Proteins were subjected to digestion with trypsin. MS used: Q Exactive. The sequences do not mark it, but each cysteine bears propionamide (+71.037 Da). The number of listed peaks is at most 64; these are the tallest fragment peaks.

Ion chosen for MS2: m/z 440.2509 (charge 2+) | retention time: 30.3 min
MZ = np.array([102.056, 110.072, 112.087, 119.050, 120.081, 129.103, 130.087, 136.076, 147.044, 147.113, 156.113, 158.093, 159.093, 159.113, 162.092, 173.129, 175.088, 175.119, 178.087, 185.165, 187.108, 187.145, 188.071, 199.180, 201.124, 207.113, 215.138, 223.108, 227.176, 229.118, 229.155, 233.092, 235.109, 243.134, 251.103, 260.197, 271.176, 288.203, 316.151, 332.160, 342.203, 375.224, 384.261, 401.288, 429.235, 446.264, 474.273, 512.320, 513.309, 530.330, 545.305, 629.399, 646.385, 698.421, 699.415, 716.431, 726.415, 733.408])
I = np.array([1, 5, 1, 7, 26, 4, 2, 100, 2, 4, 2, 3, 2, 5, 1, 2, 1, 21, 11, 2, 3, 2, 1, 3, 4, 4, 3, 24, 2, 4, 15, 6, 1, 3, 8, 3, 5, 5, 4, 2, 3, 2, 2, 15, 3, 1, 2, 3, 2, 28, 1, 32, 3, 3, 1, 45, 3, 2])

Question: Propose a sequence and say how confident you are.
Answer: YSVELIR
How sure: firm, 99%

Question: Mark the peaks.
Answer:
136.076	imm. Y
716.431	y6
629.399	y5
530.330	y4
223.108	a2
175.119	y1
401.288	y3
251.103	b2
233.092	b2-H2O
271.176	y2-NH3
159.113	internal SV-CO
288.203	y2
316.151	internal SVE
201.124	internal VE-CO
229.118	internal VE
187.108	internal SV
698.421	y6-H2O
512.320	y4-H2O
429.235	internal SVEL
158.093	y1-NH3
342.203	internal VEL
199.180	internal LI-CO
243.134	internal EL
215.138	internal EL-CO
384.261	y3-NH3
227.176	internal LI
332.160	b3-H2O
102.056	imm. E
112.087	imm. R-NH3

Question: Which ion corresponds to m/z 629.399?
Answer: That peak, m/z 629.399, is y5: the last 5 residues (VELIR), charge 1+.

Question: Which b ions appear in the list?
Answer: b2.

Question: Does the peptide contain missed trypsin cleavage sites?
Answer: Zero.

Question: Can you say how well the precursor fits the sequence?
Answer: That is an error of +1.2 ppm, since the calculated m/z is 440.2504.